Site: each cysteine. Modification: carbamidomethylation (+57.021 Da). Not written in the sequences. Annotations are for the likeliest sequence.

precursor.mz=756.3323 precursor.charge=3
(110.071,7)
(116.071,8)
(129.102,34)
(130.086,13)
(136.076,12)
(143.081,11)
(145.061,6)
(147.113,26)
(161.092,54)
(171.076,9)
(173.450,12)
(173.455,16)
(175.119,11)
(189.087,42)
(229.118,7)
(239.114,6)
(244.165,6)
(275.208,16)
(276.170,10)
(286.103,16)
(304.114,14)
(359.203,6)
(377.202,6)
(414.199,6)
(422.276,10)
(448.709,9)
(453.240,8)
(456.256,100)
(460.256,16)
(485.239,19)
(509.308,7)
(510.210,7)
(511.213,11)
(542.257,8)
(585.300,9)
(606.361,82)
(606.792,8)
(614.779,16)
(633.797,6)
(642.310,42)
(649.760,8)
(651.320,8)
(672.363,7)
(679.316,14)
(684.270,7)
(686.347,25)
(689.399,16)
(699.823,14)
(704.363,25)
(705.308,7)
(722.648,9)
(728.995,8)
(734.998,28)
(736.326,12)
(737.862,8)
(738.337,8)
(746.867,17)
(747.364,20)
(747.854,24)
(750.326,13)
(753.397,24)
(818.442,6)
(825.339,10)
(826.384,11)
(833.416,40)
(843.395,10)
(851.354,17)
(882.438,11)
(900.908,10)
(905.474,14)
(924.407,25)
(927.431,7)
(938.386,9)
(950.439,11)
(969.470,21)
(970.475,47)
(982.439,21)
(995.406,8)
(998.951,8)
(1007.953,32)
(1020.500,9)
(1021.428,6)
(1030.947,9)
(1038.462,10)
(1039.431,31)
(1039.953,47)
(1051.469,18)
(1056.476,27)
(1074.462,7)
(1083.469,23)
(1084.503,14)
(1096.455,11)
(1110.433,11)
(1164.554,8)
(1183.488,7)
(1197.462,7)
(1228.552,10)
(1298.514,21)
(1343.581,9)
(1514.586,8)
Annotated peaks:
147.113,y1 +K
275.208,y2 +K
422.276,y3 +F
509.308,y4 +S
606.361,y5 +P
753.397,y6 +M[Oxidation]
377.202,y6^2
882.438,y7 +E
969.470,y8 +S
485.239,y8^2
1084.503,y9 +D
1228.552,y11 +GS
614.779,y11^2
1343.581,y12 +D
843.395,y15^2 +RSV
900.908,y16^2 +D
982.439,y17^2 +Y
1039.953,y18^2 +D
1083.469,y19^2 +S
722.648,y19^3
189.087,b2 +TS
304.114,b3 +D
825.339,b7
924.407,b8 +V
1039.431,b9 +D
1096.455,b10 +G
1183.488,b11 +S
1298.514,b12 +D
649.760,b12^2
1514.586,b14 +SE
129.102,y1-H2O
130.086,y1-NH3
689.399,y6-CH4SO
818.442,y7-CH4SO
905.474,y8-CH4SO
453.240,y8-CH4SO^2
1020.500,y9-CH4SO
1164.554,y11-CH4SO
950.439,y17-CH4SO^2
1007.953,y18-CH4SO^2
1030.947,y18-H2O^2
1051.469,y19-CH4SO^2
1074.462,y19-H2O^2
171.076,b2-H2O
286.103,b3-H2O
1021.428,b9-H2O
511.213,b9-H2O^2
684.270,b13-H2O^2
161.092,a2
734.998,p-CH4SO^3
750.326,p-H2O^3
145.061,int. GS
276.170,int. FK
460.256,int. PSFK
136.076,Y immonium
Proposed sequence: TSDYDRSVDGSDSEM[Oxidation]PSFKK
Assignment confidence: firm
Competing matches: none close
Mods: oxidation on M15
Chemical formula: C93H143N25O39S
Mass error: +2.4 ppm
Intensity explained: 58%
Measured neutral mass: 2265.975 Da

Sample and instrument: Species listed for the study: Sulfurospirillum multivorans and Sulfurospirillum cavolei NBRC 109482. Sample details: material: cells; extract: crude extract, short SDS gel cleanup. The protein sample was treated with trypsin for digestion. Spectra were recorded on Orbitrap Fusion using HCD fragmentation.